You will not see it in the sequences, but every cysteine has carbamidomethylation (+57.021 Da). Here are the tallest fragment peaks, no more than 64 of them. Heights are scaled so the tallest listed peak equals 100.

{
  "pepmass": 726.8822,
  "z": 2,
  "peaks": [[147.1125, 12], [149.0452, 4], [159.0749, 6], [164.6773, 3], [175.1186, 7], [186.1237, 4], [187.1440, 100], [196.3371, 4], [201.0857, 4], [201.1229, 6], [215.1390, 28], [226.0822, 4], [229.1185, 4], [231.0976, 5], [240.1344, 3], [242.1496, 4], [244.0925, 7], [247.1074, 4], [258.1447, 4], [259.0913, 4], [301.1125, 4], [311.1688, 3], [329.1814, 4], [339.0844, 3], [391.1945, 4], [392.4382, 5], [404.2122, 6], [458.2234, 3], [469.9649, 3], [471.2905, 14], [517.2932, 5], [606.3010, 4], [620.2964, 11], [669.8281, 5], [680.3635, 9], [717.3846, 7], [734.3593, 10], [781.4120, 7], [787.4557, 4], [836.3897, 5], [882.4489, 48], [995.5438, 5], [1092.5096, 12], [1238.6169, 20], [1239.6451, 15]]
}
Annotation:
- 187.1440: a2
- 882.4489: y7
- 215.1390: b2
- 1238.6169: y10
- 147.1125: y1
- 680.3635: y5
- 781.4120: y6
- 244.0925: internal EN
- 404.2122: y3
- 995.5438: y8
- 517.2932: y4
- 258.1447: y2-18
- 226.0822: internal EN-18
- 242.1496: internal LQ
- 329.1814: internal NIT
- 311.1688: internal NIT-18
- 458.2234: b4
Best hit: TIENITTYLQEK
Chance of being right: 98%
Molecular formula: C64H105N15O23
Mass error: -0.6 ppm
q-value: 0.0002

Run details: organism=Caenorhabditis elegans. Experimental condition: material: whole worm lysate, RNA bait pulldown; time: gravid adult; medium: NGM plates with E. coli HB101. Digestion enzyme: trypsin. For these measurements the instrument was Q Exactive. Processing: isotope clusters collapsed and converted to charge 1; other peaks left as measured.